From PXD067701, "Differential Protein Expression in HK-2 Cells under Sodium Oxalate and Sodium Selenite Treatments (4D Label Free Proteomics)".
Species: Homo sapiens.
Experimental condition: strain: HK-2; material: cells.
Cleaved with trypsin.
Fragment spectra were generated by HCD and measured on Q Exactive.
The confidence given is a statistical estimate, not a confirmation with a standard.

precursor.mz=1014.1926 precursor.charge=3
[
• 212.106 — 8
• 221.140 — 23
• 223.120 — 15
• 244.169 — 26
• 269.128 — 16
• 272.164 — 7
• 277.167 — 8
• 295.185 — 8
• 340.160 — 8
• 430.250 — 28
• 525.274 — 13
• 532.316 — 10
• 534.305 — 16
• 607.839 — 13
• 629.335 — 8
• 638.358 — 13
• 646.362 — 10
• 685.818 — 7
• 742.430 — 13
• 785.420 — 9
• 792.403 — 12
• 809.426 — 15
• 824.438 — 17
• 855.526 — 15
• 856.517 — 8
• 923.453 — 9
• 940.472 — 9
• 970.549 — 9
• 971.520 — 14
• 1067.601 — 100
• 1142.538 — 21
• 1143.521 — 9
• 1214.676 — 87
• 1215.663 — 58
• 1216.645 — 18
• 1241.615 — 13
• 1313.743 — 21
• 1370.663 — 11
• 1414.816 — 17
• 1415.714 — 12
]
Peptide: VATFLNYMSDVEAGGATVFPDLGAAIWPK
Probability correct: 90%
Chemical formula: C141H210N32O41S
Theoretical neutral mass: 3039.5052 Da
Precursor error: +16.7 ppm
Share of listed intensity explained: 60%
Bond coverage: 14 of 28
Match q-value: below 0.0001
Observed mass: 3039.556 Da
Explained peaks: 244.169 -> y2; 272.164 -> b3; 430.250 -> y3; 525.274 -> internal-PDLGAA; 532.316 -> b5; 534.305 -> y10^2; 607.839 -> y11^2; 629.335 -> b6-17; 646.362 -> b6; 742.430 -> y7; 792.403 -> b7-17; 809.426 -> b7; 855.526 -> y8; 923.453 -> b8-17; 940.472 -> b8; 970.549 -> y9; 1067.601 -> y10; 1142.538 -> b10; 1214.676 -> y11; 1313.743 -> y12